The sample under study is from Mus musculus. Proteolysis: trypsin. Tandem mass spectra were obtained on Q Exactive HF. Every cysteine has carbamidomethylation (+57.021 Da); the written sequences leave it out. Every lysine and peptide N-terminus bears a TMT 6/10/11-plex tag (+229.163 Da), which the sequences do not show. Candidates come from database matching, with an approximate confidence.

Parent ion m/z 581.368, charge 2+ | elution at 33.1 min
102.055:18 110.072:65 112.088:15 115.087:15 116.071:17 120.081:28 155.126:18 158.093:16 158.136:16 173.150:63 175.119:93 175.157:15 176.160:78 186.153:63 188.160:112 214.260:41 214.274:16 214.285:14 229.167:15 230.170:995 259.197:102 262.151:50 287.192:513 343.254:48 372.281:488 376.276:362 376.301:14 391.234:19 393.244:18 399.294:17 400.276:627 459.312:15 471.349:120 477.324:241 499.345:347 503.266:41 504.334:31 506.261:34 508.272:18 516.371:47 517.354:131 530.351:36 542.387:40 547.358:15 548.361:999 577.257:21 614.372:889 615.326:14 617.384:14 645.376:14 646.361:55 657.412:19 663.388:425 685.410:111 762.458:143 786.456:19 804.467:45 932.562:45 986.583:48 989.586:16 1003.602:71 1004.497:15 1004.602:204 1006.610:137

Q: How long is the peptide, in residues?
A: Residue count: 7.

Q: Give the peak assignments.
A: y1+ +K = 376.276, y2+ +T = 477.324, y3+ +A = 548.361, y4+ +N(+0.98) = 663.388, y5+ +V = 762.458, b1+ +G = 287.192, b2+ +I = 400.276, b3+ +V = 499.345, b4+ +N(+0.98) = 614.372, b5+ +A = 685.410, b6+ +T = 786.456, y2-H2O+ = 459.312, y3-H2O+ = 530.351, y4-H2O+ = 645.376, y4-NH3+ = 646.361, a1+ = 259.197, a2+ = 372.281, a3+ = 471.349, a5+ = 657.412, tag ion = 230.170

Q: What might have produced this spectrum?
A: GIVN(+0.98)ATK (0.99)

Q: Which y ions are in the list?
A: y1, y2, y3, y4 and y5.